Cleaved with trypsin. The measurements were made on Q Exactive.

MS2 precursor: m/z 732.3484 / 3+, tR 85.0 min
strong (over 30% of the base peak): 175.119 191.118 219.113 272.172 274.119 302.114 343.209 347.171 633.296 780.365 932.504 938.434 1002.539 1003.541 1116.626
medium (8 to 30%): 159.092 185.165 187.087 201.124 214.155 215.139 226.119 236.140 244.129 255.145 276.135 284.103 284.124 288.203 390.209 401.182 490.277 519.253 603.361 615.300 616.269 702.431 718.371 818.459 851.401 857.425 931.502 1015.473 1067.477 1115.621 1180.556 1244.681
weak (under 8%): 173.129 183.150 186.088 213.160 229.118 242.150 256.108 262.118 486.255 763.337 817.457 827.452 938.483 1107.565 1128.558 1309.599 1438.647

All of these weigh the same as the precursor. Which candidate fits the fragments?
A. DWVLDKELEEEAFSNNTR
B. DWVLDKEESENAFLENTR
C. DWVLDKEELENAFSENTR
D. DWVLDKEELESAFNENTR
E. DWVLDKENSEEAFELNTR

It's D: DWVLDKEELESAFNENTR.

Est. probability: 0.99
Ions assigned:
175.119 → y1
390.209 → y3
519.253 → y4
633.296 → y5
780.365 → y6
851.401 → y7
938.434 → y8
1067.477 → y9
1180.556 → y10
1309.599 → y11
1438.647 → y12
302.114 → b2
401.182 → b3
1015.473 → b8
1128.558 → b9
616.269 → y5-NH3
763.337 → y6-NH3
284.103 → b2-H2O
274.119 → a2
185.165 → VL-CO internal
201.124 → LD-CO internal
213.160 → VL internal
229.118 → LD internal
244.129 → DK internal
262.118 → FN internal
486.255 → LDKE internal
159.092 → immonium W
Likely also present: AFQIANDVLFAPR/2 at m/z 731.40, with b2 219.113, y2 272.172, y3 343.209, b3 347.171, y4 490.277, y5 603.361, y6 702.431, y7 817.457, y8 931.502, y9 1002.539, y10 1115.621